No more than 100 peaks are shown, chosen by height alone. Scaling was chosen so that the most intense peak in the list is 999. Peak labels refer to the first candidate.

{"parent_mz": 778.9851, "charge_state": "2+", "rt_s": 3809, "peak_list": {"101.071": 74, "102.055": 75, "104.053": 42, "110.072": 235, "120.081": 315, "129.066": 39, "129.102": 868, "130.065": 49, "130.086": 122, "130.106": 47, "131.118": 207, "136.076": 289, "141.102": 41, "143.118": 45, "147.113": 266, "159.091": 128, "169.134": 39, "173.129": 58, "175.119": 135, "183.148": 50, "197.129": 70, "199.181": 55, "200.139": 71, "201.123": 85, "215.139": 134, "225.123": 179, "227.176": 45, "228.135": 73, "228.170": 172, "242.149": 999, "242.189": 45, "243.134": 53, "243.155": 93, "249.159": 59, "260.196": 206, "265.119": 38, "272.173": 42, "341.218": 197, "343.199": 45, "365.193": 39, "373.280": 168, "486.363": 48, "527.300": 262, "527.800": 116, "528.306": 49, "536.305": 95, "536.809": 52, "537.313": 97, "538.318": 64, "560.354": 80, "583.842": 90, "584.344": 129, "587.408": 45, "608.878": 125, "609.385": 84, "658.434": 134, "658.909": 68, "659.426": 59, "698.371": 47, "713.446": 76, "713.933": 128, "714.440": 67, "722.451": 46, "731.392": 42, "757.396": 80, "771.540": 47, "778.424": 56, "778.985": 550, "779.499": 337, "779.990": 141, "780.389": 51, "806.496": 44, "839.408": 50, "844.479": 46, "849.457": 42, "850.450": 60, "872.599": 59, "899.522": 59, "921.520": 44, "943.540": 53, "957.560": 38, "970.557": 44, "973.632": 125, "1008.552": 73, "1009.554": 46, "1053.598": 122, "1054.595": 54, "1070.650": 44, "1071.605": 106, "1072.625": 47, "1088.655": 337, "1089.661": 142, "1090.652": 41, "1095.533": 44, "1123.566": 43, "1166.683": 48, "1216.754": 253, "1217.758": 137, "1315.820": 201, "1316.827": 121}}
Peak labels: 147.113 (y1) | 260.196 (y2) | 373.280 (y3) | 486.363 (y4) | 587.408 (y5) | 771.540 (y7) | 973.632 (y9) | 1088.655 (y10) | 1216.754 (y11) | 608.878 (y11++) | 1315.820 (y12) | 722.451 (y13++) | 242.149 (b2) | 341.218 (b3) | 584.344 (b5) | 899.522 (b8) | 970.557 (b9) | 1071.605 (b10) | 536.305 (b10++) | 129.102 (y1-H2O) | 130.086 (y1-NH3) | 242.189 (y2-H2O) | 1070.650 (y10-H2O) | 713.933 (y13-NH3++) | 225.123 (b2-NH3) | 1053.598 (b10-H2O) | 527.300 (b10-H2O++) | 1166.683 (b11-H2O) | 583.842 (b11-H2O++) | 778.985 (precursor++) | 197.129 (internal TI-H2O) | 199.181 (internal IL-CO) | 200.139 (internal QV-CO) | 215.139 (internal TI) | 227.176 (internal IL) | 228.135 (internal QV) | 228.170 (internal VK) | 343.199 (internal VKD) | 101.071 (immonium Q) | 130.106 (y1-H2O isotope) | 243.155 (b2 isotope) | 527.800 (b10-H2O++ isotope) | 528.306 (b10-H2O++ 2nd isotope) | 536.809 (b10++ isotope) | 609.385 (y11++ isotope) | 714.440 (y13-NH3++ isotope) | 1054.595 (b10-H2O isotope) | 1089.661 (y10 isotope) | 1217.758 (y11 isotope) | 1316.827 (y12 isotope)
Putative peptide: IQVKDTTIATILLK
P(correct): 0.99
Precursor mass error: +0.5 ppm; Organism: Homo sapiens; Measured neutral mass: 1555.956 Da

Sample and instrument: The sample is from Homo sapiens. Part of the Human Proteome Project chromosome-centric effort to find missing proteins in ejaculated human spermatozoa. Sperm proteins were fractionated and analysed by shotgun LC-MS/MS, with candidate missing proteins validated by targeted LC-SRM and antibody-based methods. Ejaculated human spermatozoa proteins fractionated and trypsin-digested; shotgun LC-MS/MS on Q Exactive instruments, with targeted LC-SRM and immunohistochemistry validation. Sample conditions: material: ejaculated spermatozoa. The peptides come from proteins digested with trypsin. The experiment used HCD for fragmentation.